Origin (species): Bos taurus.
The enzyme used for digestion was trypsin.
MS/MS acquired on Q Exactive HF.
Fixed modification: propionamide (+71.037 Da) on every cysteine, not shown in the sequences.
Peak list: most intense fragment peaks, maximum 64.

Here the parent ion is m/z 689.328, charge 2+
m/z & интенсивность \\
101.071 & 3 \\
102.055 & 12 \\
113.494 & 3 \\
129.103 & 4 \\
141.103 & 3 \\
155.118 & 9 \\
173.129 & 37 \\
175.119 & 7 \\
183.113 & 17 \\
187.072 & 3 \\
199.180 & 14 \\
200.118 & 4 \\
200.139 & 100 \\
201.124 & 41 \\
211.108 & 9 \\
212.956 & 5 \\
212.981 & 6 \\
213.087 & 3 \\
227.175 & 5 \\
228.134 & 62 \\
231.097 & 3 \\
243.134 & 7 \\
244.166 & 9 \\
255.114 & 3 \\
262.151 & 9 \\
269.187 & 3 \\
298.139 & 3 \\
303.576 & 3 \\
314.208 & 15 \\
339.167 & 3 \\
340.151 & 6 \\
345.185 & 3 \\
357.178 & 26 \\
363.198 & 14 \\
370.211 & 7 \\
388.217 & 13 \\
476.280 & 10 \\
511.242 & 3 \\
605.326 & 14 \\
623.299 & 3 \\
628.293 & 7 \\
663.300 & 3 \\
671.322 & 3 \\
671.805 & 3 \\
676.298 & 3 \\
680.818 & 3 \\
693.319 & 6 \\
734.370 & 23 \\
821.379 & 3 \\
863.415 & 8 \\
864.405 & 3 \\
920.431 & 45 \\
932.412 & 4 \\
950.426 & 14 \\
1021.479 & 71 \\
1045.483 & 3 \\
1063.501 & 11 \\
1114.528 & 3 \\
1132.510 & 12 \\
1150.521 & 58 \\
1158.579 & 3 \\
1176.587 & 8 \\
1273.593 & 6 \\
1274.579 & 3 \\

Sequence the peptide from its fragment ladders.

Precursor: m/z 689.328; charge: 2+; neutral mass: 1376.641 Da.

We read the y series from the C-terminus, starting from water plus a proton (19.018):
y1 175.119: +156.101 = R
y2 262.151: +87.032 = S
y3 363.198: +101.047 = T
y4 476.280: +113.082 = L/I
y5 605.326: +129.046 = E
y6 734.370: +129.044 = E
y7 863.415: +129.045 = E
y8 920.431: +57.016 = G
y9 1021.479: +101.048 = T
y10 1150.521: +129.042 = E
The gap from the last y ion to the whole peptide (MH+) is 227.13, which corresponds to a gap that fits A + R, or L/I + N, or Q + V (order open)

b series, read from the N-terminus, starting from a proton (1.007):
b2 228.134: +227.127 = a gap that fits A + R, or L/I + N, or Q + V (order open)
b3 357.178: +129.044 = E

From these steps alone: [227.127 Da]ETGEEELTSR. Mass does not tell L from I, so L stands for either.

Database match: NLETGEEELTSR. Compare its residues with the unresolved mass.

227.127 = NL (calculated 227.127)
Its calculated mass is 1376.642 Da, and the precursor gives 1376.641.

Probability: 0.99
Peak annotations: a2 200.139, y9 1021.479, b2 228.134, y10 1150.521, y8 920.431, b3 357.178, y6 734.370, y5 605.326, y3 363.198, y10-H2O 1132.510, E immonium 102.055, y4 476.280, y2 262.151, b2-NH3 211.108, y7 863.415, int(LE) 243.134, y1 175.119, b3-NH3 340.151, int(ET-H2O) 213.087, y9²⁺ 511.242, b3-H2O 339.167, y11-H2O²⁺ 623.299, int(ET) 231.097, p-NH3²⁺ 680.818, int(GE) 187.072, y3-H2O 345.185